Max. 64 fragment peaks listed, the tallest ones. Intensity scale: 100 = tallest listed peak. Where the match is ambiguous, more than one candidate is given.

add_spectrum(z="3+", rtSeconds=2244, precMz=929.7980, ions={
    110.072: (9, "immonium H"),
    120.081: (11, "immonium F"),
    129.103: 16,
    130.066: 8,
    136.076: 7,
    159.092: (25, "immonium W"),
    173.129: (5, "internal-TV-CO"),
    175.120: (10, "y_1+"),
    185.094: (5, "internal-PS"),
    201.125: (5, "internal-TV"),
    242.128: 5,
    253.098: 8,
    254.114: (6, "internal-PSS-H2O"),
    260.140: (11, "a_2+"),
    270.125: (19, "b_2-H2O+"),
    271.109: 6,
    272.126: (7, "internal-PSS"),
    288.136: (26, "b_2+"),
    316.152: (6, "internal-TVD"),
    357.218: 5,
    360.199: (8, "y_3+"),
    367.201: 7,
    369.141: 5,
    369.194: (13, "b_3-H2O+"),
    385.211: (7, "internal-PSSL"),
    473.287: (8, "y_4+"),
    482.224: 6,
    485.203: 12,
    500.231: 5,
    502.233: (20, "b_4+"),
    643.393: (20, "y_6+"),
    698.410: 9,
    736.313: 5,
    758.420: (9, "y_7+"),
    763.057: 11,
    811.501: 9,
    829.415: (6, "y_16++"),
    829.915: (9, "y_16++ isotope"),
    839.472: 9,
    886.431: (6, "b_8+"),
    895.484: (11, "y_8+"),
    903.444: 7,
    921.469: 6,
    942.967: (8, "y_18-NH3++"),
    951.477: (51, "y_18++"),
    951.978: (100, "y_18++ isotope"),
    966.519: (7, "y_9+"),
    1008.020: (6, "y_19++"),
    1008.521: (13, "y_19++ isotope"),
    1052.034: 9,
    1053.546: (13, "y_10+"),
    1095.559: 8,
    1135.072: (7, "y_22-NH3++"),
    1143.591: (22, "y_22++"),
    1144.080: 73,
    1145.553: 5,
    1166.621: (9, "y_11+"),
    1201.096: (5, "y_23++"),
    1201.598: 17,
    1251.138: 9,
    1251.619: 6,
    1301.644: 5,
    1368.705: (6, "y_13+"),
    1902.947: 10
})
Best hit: WTVDPSSLPFSTTSDLSAHDGIIGQR
Reliability: 99%
Mods: none | Theoretical neutral mass: 2786.3511 Da | Explained intensity: 64% | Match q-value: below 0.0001 | Neutral mass: 2786.372 Da | Stretches of unproven order: W1-T2, P5-S7, P9-F10, S11-T13, S14-D15, G21-I22, G24-Q25

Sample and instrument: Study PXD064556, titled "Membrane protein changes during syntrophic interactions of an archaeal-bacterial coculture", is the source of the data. The study covers Nitratidesulfovibrio vulgaris str. Hildenborough and Methanococcus maripaludis S2. The sample: material: whole cells; medium: CCMA medium, anaerobic, 37 °C; time: stationary phase. Protease used: trypsin. Setup: Orbitrap Exploris 480, HCD.